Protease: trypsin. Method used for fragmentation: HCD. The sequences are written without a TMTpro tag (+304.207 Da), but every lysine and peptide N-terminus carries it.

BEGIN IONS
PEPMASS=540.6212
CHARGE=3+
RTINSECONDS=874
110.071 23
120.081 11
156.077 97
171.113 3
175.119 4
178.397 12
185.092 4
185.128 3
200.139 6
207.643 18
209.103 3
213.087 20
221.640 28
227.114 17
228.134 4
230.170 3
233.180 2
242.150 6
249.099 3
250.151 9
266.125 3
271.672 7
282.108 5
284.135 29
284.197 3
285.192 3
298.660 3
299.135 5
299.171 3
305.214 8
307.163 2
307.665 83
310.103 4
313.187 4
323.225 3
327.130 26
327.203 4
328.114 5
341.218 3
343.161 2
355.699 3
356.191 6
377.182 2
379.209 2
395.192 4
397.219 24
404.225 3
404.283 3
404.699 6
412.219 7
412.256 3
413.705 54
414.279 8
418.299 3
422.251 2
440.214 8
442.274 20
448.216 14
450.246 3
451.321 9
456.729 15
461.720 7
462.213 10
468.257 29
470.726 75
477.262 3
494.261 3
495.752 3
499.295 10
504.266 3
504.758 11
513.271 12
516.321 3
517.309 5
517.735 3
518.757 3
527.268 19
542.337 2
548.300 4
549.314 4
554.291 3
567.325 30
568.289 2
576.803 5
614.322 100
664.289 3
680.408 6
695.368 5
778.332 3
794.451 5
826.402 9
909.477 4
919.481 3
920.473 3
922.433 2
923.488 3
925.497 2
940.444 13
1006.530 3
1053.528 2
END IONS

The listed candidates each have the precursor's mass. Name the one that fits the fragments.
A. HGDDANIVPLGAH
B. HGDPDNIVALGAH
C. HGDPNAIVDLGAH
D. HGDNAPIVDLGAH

B; HGDPDNIVALGAH. Matched b and y ions stand at 11 for A, 24 for B, 13 for C and 11 for D.

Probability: 99%
Annotated peaks:
110.07	immonium H
156.08	y1
171.11	internal VA
185.09	internal DP-CO
185.13	internal AL
200.14	internal NI-CO
209.10	y2-H2O
213.09	internal DP
221.64	b1++
227.11	y2
228.13	internal NI
242.15	internal ALG
250.15	b2++
266.13	y3-H2O
284.14	y3
284.20	internal IVA
298.66	b3-H2O++
305.21	tag ion
307.67	b3++
313.19	internal ALGA
327.13	internal PDN
327.20	internal NIV
328.11	internal DPD
341.22	internal VALG
343.16	internal DNI
356.19	b4++
379.21	y4-H2O
397.22	y4
404.70	b5-H2O++
413.71	b5++
414.28	a1
440.21	internal PDNI
442.27	b1
461.72	b6-H2O++
462.21	b6-NH3++
468.26	y5
470.73	b6++
499.30	b2
518.76	b7-NH3++
527.27	b7++
567.33	y6
568.29	b8-NH3++
576.80	b8++
614.32	b3
680.41	y7
794.45	y8
826.40	b5
909.48	y9
922.43	b6-H2O
940.44	b6
1006.53	y10
1053.53	b7